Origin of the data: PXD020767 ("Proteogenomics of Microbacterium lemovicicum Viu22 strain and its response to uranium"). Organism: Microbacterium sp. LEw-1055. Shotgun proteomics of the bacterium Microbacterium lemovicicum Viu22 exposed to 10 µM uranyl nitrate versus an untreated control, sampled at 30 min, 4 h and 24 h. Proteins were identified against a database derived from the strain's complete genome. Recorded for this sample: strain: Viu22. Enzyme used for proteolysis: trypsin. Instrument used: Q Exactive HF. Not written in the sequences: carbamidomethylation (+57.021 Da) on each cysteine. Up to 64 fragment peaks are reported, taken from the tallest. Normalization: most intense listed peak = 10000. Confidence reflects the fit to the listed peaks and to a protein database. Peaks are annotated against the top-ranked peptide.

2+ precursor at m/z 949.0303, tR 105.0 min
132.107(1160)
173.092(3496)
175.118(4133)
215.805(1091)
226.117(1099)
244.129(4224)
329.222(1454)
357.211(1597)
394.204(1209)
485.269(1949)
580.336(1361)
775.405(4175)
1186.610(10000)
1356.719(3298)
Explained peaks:
mz,ion
173.092,b2
175.118,y1
226.117,b3-H2O
244.129,b3
357.211,b4
580.336,b7-H2O
775.405,y7
1186.610,y11
1356.719,y13
Best match: TAAILAGLPQSVPGFAIDR, high
PTMs: none | Elemental formula: C86H141N23O25 | Calculated monoisotopic mass: 1896.0469 Da | Measured neutral mass: 1896.046 Da | Order taken from the database: T1-A2, L5-A6, G7-L8, P9-V12, P13-D18